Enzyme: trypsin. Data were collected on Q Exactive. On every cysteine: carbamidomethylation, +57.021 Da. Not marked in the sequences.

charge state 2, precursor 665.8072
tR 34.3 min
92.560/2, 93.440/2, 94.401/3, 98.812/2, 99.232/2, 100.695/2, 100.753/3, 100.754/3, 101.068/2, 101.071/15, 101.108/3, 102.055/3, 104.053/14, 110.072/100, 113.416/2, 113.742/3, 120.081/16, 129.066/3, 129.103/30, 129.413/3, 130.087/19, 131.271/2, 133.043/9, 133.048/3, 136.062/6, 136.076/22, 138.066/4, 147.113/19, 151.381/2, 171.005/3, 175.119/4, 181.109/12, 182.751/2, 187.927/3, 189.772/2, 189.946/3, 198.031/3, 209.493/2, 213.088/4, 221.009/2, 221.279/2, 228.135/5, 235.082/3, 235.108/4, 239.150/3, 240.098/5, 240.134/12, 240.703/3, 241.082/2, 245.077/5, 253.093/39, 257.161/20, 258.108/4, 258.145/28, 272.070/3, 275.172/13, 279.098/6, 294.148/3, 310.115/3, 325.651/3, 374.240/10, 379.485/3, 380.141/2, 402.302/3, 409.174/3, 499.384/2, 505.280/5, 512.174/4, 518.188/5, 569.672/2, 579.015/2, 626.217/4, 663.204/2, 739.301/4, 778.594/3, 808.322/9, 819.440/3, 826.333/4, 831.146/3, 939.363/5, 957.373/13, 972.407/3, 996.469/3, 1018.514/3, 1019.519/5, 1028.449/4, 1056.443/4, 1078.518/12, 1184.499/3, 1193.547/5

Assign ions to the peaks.
y1 +K 147.113; y2 +Q 275.172; y3 +V 374.240; y4 +M 505.280; y7 +NLS 819.440; y10 +GSD 1078.518; y11 +D 1193.547; b2 +HD 253.093; b3 +G 310.115; b5 +SD 512.174; b6 +N 626.217; b7 +L 739.301; b8 +S 826.333; b9 +M 957.373; b10 +V 1056.443; b11 +Q 1184.499; y1-H2O 129.103; y1-NH3 130.087; y2-H2O 257.161; y2-NH3 258.145; b2-H2O 235.082; b8-H2O 808.322; b9-H2O 939.363; a10 1028.449; int NL 228.135; immonium Q 101.071; immonium K 101.108; immonium M 104.053; immonium H 110.072

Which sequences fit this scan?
{"HDGSDNLSMVQK": "firm"}